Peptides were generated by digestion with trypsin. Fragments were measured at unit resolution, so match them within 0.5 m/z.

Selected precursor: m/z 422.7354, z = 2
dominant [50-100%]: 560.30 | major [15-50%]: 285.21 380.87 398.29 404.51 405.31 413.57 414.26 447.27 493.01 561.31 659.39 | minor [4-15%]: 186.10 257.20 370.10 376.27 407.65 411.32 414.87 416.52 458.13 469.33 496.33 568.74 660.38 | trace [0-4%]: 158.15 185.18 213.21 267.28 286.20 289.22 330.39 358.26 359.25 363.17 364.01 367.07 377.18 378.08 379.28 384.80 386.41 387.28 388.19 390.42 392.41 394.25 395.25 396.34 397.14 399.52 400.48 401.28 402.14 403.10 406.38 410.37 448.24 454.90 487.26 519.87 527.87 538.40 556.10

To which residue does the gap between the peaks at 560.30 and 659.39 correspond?
The gap amounts to 99.09; the matching residue is valine (V) at residue mass 99.07.

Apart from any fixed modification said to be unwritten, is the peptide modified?
None.

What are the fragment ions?
289.22 y2
376.27 y3
447.27 y4
560.30 y5
659.39 y6
186.10 b2
285.21 b3
398.29 b4
469.33 b5
358.26 y3-H2O
267.28 b3-H2O
538.40 b6-H2O
257.20 a3
413.57 precursor-H2O^2
377.18 y3 13C
448.24 y4 13C
561.31 y5 13C
660.38 y6 13C

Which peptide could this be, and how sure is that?
NAVIASNR
ID confidence: near certain
Lower-ranked matches: none close

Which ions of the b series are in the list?
b2, b3, b4 and b5.

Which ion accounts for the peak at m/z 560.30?
The peak at m/z 560.30 is assigned to y5, which represents the last 5 residues (IASNR), charge 1+.